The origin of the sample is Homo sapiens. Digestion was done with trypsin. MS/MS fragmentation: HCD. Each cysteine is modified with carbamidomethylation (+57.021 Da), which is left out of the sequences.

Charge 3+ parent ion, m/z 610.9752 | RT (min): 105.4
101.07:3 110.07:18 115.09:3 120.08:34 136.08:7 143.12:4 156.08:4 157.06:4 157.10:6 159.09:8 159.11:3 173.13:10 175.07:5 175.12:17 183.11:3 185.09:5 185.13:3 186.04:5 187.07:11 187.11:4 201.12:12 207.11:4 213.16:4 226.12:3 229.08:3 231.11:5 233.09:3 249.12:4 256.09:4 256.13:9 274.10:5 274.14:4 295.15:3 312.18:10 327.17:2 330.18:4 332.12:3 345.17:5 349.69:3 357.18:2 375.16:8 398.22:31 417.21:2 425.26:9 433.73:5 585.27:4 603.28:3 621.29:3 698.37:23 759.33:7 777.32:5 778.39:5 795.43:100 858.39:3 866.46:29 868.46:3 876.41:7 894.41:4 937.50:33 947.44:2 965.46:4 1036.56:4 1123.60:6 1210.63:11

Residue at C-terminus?
Residue: arginine (R).

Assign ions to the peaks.
175.12 -> y1, 312.18 -> y2, 425.26 -> y3, 698.37 -> y5, 349.69 -> y5(2+), 795.43 -> y6, 398.22 -> y6(2+), 866.46 -> y7, 433.73 -> y7(2+), 937.50 -> y8, 1036.56 -> y9, 1123.60 -> y10, 1210.63 -> y11, 187.07 -> b2, 274.10 -> b3, 621.29 -> b6, 894.41 -> b9, 965.46 -> b10, 295.15 -> y2-17, 256.09 -> b3-18, 603.28 -> b6-18, 876.41 -> b9-18, 947.44 -> b10-18, 157.06 -> SS-18 internal, 157.10 -> PS-28 internal, 159.11 -> VS-28 internal, 173.13 -> TV-28 internal, 175.07 -> SS internal, 183.11 -> TV-18 internal, 185.09 -> PS internal, 187.11 -> VS internal, 201.12 -> TV internal, 231.11 -> FT-18 internal, 249.12 -> FT internal, 256.13 -> APS internal, 274.14 -> VSS internal, 327.17 -> AAPS internal, 345.17 -> SSVA internal, 110.07 -> imm H, 120.08 -> imm F, 159.09 -> imm W

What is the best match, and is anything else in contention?
AN(+0.98)SFTVSSVAAPSWLHR
Assignment confidence: very strong, 99%